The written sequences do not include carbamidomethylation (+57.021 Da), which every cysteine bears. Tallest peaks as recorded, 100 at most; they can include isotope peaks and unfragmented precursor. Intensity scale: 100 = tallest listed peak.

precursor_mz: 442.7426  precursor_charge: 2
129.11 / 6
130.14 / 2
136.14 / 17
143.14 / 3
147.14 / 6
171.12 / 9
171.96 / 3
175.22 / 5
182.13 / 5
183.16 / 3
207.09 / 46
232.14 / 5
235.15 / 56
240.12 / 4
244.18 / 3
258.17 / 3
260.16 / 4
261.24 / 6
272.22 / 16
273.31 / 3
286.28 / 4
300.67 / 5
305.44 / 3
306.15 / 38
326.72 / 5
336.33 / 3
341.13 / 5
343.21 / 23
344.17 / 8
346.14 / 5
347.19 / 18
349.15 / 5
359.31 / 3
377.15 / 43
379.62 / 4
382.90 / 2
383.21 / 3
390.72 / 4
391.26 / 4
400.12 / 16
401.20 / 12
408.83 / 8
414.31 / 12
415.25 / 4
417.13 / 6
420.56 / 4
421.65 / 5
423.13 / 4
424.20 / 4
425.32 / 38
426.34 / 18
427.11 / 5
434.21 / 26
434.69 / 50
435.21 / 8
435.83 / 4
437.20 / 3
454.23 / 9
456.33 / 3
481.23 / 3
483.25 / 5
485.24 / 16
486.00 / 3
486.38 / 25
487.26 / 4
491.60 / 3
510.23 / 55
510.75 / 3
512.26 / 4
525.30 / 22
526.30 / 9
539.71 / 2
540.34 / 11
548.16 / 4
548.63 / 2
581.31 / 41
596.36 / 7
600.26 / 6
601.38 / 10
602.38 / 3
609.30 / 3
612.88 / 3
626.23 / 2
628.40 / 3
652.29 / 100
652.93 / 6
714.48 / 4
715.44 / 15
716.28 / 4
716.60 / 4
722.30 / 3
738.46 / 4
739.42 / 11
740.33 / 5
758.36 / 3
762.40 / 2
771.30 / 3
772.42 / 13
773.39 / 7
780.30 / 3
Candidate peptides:
1) EAAAAAGVPK - uncertain
2) LGNDPQLK - outside chance
Different peptides fit this precursor.
Annotation, assuming the first: y1 (147.14) | b3 (272.22) | b4 or y3 (343.21) | y4 (400.12) | b5 (414.31) | b5 13C (415.25) | p-NH3 2+ (434.69) | y5-NH3 (454.23) | b6 (485.24)

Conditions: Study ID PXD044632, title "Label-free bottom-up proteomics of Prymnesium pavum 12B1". The sample originates from Prymnesium parvum. The sample: strain: 12B1; material: lyophilized cell pellet; extract: tryptic peptides (urea/SDS lysate). Protease for the digest: trypsin. The peptide ions were fragmented by CID; the mass spectrometer was Orbitrap Fusion. Fragment masses are of low resolution, good to about 0.5 m/z.